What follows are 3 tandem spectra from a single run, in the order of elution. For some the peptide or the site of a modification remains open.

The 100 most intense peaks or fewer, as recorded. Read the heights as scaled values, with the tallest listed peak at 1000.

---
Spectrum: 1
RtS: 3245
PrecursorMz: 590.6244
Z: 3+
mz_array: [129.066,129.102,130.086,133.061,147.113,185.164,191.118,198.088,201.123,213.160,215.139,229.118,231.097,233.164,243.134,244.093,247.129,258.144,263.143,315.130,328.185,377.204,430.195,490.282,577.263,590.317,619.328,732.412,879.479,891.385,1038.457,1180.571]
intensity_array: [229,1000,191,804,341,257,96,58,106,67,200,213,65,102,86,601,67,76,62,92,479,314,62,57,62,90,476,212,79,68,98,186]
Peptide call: N[Deamidated]QAFKN[Deamidated]GEFIEITEK
Assignment confidence: 0.90
Close rivals: NQ[Deamidated]AFKN[Deamidated]GEFIEITEK - 0.10
Mods: deamidation on N1 and deamidation on N6 | Matched intensity: 61% | Backbone bonds with an ion: 9 of 14 | Protein: Alkyl hydroperoxide reductase C (ahpC, P0AE10) | Protein's organism: Escherichia coli | Measured neutral mass: 1768.851 Da | Residues whose order the peaks leave open: N1-Q2, F4-K5, N6-E8, T13-E14
Peaks accounted for, taking the likeliest candidate:
- y1-H2O, 129.102
- y1-NH3, 130.086
- y1, 147.113
- IT internal, 215.139
- TE internal, 231.097
- IE internal, 243.134
- b2, 244.093
- y2-H2O, 258.144
- b3, 315.130
- y3, 377.204
- KN[Deamidated]GE internal, 430.195
- y4, 490.282
- y5, 619.328
- y6, 732.412
- y7, 879.479
- b8, 891.385
- b9, 1038.457
- y10, 1180.571

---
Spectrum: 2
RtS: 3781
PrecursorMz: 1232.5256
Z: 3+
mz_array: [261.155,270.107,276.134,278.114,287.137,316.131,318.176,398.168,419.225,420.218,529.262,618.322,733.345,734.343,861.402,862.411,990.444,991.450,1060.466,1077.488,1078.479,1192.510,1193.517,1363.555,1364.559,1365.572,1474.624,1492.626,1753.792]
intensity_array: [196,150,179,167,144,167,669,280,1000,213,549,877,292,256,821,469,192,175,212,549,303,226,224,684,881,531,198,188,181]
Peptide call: GETQINSDLTGYGQWEYNFQGN[Deamidated]N[Deamidated]SEGADAQTGNK
Assignment confidence: 0.65
Close rivals: GETQIN[Deamidated]SDLTGYGQWEYNFQGNN[Deamidated]SEGADAQTGNK - 0.10; GETQINSDLTGYGQWEYN[Deamidated]FQGNN[Deamidated]SEGADAQTGNK - 0.05; anything else - 0.20
Measured neutral mass: 3694.555 Da
Peaks accounted for, taking the likeliest candidate:
- y2, 261.155
- b3-H2O, 270.107
- FQ internal, 276.134
- YN internal, 278.114
- QTG internal, 287.137
- WE internal, 316.131
- y3, 318.176
- b4-H2O, 398.168
- y4, 419.225
- b5, 529.262
- y6, 618.322
- y7, 733.345
- y7 iso1, 734.343
- y9, 861.402
- y9 iso1, 862.411
- y10, 990.444
- y10 iso1, 991.450
- y11-NH3, 1060.466
- y11, 1077.488
- y12, 1192.510
- y12 iso1, 1193.517
- y14, 1364.559
- y14 iso1, 1365.572
- y15-H2O, 1474.624
- y15, 1492.626

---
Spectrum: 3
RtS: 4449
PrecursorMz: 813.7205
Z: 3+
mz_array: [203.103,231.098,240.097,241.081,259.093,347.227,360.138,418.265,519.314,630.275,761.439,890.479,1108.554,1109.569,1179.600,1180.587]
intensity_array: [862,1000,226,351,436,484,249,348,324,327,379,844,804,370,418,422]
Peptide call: TEQ[Deamidated]QAASLEETAASMEQ[Deamidated]LTATVK
Assignment confidence: 0.85
Close rivals: anything else - 0.15
Mods: deamidation on Q3 and deamidation on Q17 | Matched intensity: 87% | Backbone bonds with an ion: 10 of 22 | Protein: Methyl-accepting chemotaxis protein I (tsr, P02942) | Protein's organism: Escherichia coli | Measured neutral mass: 2438.140 Da | Residues whose order the peaks leave open: T1-E2, Q4-A6, S7-A12, S14-M15, Q17-L18, T21-K23
Peaks accounted for:
- a2, 203.103
- b2, 231.098
- EQ[Deamidated]-H2O internal, 241.081
- EQ[Deamidated] internal, 259.093
- y3, 347.227
- b3, 360.138
- y4, 418.265
- y5, 519.314
- b6, 630.275
- y7, 761.439
- y8, 890.479
- y10, 1108.554
- y11, 1179.600

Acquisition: Species sampled: Escherichia coli. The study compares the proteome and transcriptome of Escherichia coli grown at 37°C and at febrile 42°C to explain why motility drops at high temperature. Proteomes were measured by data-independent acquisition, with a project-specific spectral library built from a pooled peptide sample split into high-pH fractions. The sample: run type: fraction series; material: cells; pool: peptides of all growth temperatures (37°C and 42°C); extract: high pH reversed-phase peptide fraction. Protease: trypsin. Recorded on Q Exactive.